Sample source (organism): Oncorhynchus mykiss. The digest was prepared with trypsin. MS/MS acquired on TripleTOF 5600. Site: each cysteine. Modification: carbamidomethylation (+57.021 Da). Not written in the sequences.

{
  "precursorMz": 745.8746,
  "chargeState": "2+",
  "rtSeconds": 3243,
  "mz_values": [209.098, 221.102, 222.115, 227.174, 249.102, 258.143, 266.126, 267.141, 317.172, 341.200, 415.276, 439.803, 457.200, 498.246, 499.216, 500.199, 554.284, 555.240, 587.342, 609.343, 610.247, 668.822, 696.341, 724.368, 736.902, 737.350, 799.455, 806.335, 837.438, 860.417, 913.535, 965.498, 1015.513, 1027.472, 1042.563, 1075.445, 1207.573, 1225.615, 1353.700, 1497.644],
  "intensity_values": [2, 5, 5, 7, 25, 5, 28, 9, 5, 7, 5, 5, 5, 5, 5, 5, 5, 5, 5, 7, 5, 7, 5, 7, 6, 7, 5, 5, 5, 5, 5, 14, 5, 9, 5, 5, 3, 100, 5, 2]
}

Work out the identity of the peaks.
249.102 b2-NH3+, 266.126 b2+, 609.343 y5+, 668.822 y11-NH3++, 724.368 y6+, 737.350 prec-NH3++, 837.438 y7+, 965.498 y8+, 1225.615 y10+, 1353.700 y11+

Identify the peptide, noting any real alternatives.
HQPYQLDSSLFR
Est. probability: 0.99
Also possible: nothing close

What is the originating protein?
Synaptopodin 2 (A0A8C7TVN9), residues 800 to 811 (shared; other genes: 4).

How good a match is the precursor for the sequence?
Expected m/z 745.8730; deviation +2.2 ppm.